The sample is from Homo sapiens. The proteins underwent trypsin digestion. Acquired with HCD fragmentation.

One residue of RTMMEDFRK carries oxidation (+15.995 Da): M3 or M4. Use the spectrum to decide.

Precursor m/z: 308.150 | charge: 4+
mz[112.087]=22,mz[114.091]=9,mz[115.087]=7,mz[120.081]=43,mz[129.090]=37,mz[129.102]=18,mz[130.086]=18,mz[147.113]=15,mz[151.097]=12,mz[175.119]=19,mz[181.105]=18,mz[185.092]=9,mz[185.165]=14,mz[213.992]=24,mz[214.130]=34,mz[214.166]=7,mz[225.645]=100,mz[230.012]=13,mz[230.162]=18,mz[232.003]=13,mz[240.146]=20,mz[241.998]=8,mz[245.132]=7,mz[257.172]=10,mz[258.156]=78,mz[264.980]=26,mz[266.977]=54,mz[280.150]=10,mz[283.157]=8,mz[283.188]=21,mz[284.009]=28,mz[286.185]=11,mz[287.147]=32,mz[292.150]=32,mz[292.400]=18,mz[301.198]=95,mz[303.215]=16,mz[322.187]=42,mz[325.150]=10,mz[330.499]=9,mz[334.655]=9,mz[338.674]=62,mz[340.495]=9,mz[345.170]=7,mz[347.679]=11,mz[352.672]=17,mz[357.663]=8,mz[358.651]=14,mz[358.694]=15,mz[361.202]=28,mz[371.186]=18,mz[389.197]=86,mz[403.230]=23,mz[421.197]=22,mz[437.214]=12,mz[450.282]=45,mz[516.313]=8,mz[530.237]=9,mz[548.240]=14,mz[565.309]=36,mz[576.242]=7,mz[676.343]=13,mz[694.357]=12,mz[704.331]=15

There is a fit between b3 at 389.197 and y6²⁺ at 421.197 and M4, and none between b3 at 389.197 and y6²⁺ at 421.197 and M3. site: M4 | peptide: RTMM(ox)EDFRK.

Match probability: 99%
Ions assigned:
112.09  imm. R-NH3
120.08  imm. F
129.10  y1-H2O
130.09  y1-NH3
147.11  y1
225.65  y3²⁺
230.16  a2
240.15  b2-H2O
258.16  b2
283.16  y4²⁺
286.19  y2-NH3
292.15  precursor-CH4SO⁴⁺
292.40  precursor-CH4SO⁴⁺+i
303.22  y2
338.67  y5-H2O²⁺
347.68  y5²⁺
361.20  a3
371.19  b3-H2O
389.20  b3
421.20  y6²⁺
450.28  y3
565.31  y4
676.34  y5-H2O
694.36  y5